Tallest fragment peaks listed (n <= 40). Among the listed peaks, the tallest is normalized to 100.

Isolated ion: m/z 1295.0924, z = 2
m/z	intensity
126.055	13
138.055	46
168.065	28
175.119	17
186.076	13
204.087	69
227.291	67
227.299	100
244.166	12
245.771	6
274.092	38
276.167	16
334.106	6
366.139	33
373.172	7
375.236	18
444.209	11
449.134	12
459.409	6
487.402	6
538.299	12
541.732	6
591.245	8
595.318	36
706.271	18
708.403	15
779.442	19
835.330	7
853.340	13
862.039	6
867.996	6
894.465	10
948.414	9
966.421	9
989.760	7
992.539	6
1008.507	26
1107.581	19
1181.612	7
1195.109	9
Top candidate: SAVDAM[+15.9949]DFINDATDVNDALGYVTR, 0.99
Modified residues: oxidation on M6
Mass error: +0.1 ppm
Share of listed intensity explained: 37%
Backbone bonds with an ion: 16 of 23
Protein match: Collagen alpha-1(VI) chain (COL6A1, P12109)
Protein's organism: Homo sapiens
Observed mass: 2588.170 Da
Fragment matches: {"175.119": "y1", "276.167": "y2", "334.106": "int. DAM[+15.9949]", "373.172": "b4", "375.236": "y3", "444.209": "b5", "449.134": "int. DAM[+15.9949]D", "538.299": "y4", "591.245": "b6", "595.318": "y5", "706.271": "b7", "708.403": "y6", "779.442": "y7", "835.330": "b8-18", "853.340": "b8", "894.465": "y8", "948.414": "b9-18", "966.421": "b9", "1008.507": "y9", "1107.581": "y10"}

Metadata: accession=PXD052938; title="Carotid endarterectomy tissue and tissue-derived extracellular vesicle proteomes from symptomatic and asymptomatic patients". Taxonomy: Homo sapiens. Proteolytic enzyme: trypsin. MS/MS on Orbitrap Exploris 480, fragmentation by HCD.